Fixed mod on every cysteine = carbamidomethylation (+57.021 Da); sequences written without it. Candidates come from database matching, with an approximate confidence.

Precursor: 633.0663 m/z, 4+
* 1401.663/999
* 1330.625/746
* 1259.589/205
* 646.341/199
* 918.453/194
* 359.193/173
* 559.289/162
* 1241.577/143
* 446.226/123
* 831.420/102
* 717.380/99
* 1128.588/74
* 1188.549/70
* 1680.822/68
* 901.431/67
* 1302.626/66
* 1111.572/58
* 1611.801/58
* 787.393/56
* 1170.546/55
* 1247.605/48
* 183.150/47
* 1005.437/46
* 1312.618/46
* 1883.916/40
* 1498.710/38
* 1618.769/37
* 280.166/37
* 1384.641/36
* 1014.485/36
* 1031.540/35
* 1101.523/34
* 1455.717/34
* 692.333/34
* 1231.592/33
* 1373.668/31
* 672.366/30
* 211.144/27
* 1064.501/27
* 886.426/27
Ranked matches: {"(ac)-SQHTRPHQSSAAAPLSNASLSPDK": 0.99}
Calculated monoisotopic mass: 2528.2368 Da | Error: -0.3 ppm | Intensity explained: 89% | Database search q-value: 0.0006 | Protein: Filamin-A isoform X1 (flna, A0A8M3AYA1) | Taxon: Danio rerio | Precursor neutral mass: 2528.236 Da | Order taken from the database: S1-H7, S19-L20, P22-K24
Assigned peaks: 183.15 PL-CO internal | 211.14 PL internal | 359.19 y3 | 446.23 y4 | 646.34 y6 | 692.33 b13-H2O²⁺ | 717.38 y7 | 831.42 y8 | 886.43 b7 | 901.43 y9-NH3 | 918.45 y9 | 1014.49 b8 | 1031.54 y10 | 1101.52 b9 | 1111.57 y11-NH3 | 1128.59 y11 | 1170.55 b10-H2O | 1188.55 b10 | 1231.59 a11 | 1241.58 b11-H2O | 1259.59 b11 | 1302.63 a12 | 1312.62 b12-H2O | 1330.63 b12 | 1373.67 a13 | 1384.64 b13-NH3 | 1401.66 b13 | 1498.71 b14 | 1611.80 b15 | 1680.82 b16-H2O | 1883.92 b18

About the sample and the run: The sample was prepared from Danio rerio. Recorded for this sample: material: regenerating mandible tissue. The protein sample was treated with trypsin for digestion. Spectra were acquired on Q Exactive HF. Peaks come from MaxQuant's processed lists, in which most multiply charged fragments are given as 1+.